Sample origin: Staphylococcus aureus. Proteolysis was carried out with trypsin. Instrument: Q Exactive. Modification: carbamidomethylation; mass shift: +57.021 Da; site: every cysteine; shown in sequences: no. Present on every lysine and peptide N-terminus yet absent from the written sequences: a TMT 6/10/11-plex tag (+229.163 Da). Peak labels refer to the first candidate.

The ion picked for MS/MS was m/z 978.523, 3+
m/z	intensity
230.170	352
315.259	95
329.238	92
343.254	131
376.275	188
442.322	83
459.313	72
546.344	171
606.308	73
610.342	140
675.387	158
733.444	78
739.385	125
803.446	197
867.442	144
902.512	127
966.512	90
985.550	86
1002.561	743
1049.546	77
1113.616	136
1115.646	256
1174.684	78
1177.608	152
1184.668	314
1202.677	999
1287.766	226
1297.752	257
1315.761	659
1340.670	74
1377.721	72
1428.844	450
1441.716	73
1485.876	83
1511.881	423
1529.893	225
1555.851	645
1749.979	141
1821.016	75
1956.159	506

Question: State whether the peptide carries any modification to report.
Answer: Yes, the following: oxidation on M14 and oxidation on M19.

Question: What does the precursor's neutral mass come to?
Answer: The neutral mass is 2932.547 Da, from (m/z − 1.00728) × 3.

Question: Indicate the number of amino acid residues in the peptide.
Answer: A total of 20 residues.

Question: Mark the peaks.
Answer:
- 376.275: y1 +K
- 610.342: y3 +SM(ox)
- 739.385: y4 +E
- 867.442: y5 +Q
- 966.512: y6 +V
- 1002.561: b5
- 1115.646: b6 +I
- 1202.677: b7 +S
- 1315.761: b8 +I
- 1428.844: b9 +I
- 1529.893: b10 +T
- 1749.979: b12 +YG
- 1821.016: b13 +A
- 459.313: y2-CH4SO
- 546.344: y3-CH4SO
- 675.387: y4-CH4SO
- 803.446: y5-CH4SO
- 902.512: y6-CH4SO
- 1049.546: y7-CH4SO
- 1177.608: y9-CH4SO
- 1340.670: y10-CH4SO
- 1441.716: y11-CH4SO
- 1184.668: b7-H2O
- 1297.752: b8-H2O
- 1511.881: b10-H2O
- 1174.684: a7
- 1287.766: a8
- 230.170: tag ion

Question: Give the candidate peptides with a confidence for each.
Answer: KEGNDISIITYGAM(ox)VQESM(ox)K - 0.99

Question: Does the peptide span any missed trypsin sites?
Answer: The count is 1, after K1.

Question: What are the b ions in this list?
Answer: b5, b6, b7, b8, b9, b10, b12 and b13.